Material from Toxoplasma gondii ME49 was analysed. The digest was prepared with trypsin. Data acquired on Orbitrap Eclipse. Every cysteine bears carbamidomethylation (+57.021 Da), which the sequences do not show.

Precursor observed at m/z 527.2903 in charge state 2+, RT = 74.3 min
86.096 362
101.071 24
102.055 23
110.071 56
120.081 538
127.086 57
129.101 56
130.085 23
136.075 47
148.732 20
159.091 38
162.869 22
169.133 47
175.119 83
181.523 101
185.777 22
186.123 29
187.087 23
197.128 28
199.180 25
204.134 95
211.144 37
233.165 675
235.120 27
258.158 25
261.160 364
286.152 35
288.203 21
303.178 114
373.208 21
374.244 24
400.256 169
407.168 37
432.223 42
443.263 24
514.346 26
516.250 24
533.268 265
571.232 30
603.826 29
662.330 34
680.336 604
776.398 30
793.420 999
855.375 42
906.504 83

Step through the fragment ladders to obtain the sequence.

Converting the precursor at m/z 527.2903 (2+) to neutral mass gives 1052.566 Da.

With water plus a proton (19.018) as the starting point, the y ladder from the C-terminus reads:
y1 175.119: +156.101 = R
y2 303.178: +128.059 = Q
y3 432.223: +129.045 = E
y4 533.268: +101.045 = T
y5 680.336: +147.068 = F
y6 793.420: +113.084 = L/I
y7 906.504: +113.084 = L/I
Last y ion to whole peptide (MH+): 147.07 = F

Reading from the N-terminal end, the b series starts at a proton (1.007):
b2 261.160: +260.153 = a gap consistent with F + L/I
b3 374.244: +113.084 = L/I

FLLFTEQR matches; calculated mass 1052.565 Da. Note that the steps do not separate L from I.

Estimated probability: 0.99
Fragment matches:
793.420: y6
233.165: a2
680.336: y5
120.081: F immonium
261.160: b2
86.096: L/I immonium
533.268: y4
303.178: y2
906.504: y7
175.119: y1
432.223: y3
286.152: y2-NH3
662.330: y5-H2O
776.398: y6-NH3
101.071: Q immonium
374.244: b3
102.055: E immonium